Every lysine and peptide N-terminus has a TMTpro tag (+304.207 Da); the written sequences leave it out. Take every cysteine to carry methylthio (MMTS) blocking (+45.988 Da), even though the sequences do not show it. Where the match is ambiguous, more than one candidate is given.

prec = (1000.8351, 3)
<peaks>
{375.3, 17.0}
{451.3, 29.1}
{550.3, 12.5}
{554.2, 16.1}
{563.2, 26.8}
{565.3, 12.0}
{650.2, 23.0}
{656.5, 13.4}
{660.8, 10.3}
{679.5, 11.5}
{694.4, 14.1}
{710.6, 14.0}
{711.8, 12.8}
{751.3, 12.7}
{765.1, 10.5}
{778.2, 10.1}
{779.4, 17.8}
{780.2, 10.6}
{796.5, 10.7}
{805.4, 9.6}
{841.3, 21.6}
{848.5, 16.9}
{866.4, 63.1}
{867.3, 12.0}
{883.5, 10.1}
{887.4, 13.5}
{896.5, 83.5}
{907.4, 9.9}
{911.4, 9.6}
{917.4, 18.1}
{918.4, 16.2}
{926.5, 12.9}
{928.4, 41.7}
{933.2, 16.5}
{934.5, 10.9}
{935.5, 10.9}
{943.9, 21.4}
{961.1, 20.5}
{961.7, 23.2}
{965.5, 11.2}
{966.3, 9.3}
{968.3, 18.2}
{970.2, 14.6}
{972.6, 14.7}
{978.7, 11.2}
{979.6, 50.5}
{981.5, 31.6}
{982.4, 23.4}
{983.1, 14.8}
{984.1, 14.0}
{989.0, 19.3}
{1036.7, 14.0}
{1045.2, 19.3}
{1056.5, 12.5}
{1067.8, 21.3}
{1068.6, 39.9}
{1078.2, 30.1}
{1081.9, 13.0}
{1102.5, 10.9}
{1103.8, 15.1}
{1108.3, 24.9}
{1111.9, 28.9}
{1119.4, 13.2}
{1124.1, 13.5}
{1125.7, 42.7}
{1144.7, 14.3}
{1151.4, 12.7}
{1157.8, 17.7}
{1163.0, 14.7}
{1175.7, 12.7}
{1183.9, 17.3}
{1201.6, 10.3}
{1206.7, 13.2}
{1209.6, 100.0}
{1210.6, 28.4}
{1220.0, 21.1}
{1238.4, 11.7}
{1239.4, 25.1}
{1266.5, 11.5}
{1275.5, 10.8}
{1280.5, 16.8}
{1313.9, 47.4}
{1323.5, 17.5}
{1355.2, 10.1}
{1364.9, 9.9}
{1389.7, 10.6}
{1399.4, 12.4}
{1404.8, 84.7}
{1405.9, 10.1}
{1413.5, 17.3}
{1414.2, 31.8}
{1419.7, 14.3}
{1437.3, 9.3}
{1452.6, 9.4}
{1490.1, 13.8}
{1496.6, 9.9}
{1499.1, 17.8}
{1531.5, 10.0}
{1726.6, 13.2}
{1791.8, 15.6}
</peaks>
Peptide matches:
- IM(ox)EFSAPLPLENETEISESGMTVR	0.99
Mods: oxidation on M2
Elemental formula: C123[13C]7H211N29[15N]2O45S2
Matched intensity: 40%
Taxon: Homo sapiens
Neutral mass: 2999.483 Da
Fragment matches:
  1209.6 y11 or b8
  1404.8 b23-H2O++
  896.5 y16++ or b13++
  866.4 y8
  979.6 y9
  1313.9 b21++
  928.4 b5
  1414.2 b23++
  981.5 b6-H2O
  563.2 y5
  1108.3 y10
  982.4 b6-H2O M+1
  650.2 y6
  841.3 b4
  779.4 y7
  375.3 y3
  1791.8 y16 or b13
  1419.7 b10
  694.4 b3
  867.3 y8 M+1
  565.3 b2
  780.2 y7 M+1
  1452.6 y13

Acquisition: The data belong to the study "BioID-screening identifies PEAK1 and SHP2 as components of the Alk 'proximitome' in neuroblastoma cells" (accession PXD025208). Species of origin: Homo sapiens. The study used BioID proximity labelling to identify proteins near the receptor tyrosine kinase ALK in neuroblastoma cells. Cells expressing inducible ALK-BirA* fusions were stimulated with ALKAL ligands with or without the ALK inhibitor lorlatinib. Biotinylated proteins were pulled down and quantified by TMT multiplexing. Experimental condition: strain: neuroblastoma cell line expressing inducible ALK-BirA*; material: cells; extract: streptavidin pull-down of biotinylated proteins. enzyme=trypsin. Spectra were recorded on Orbitrap Fusion Lumos using CID fragmentation. Fragment tolerance: 0.5 m/z.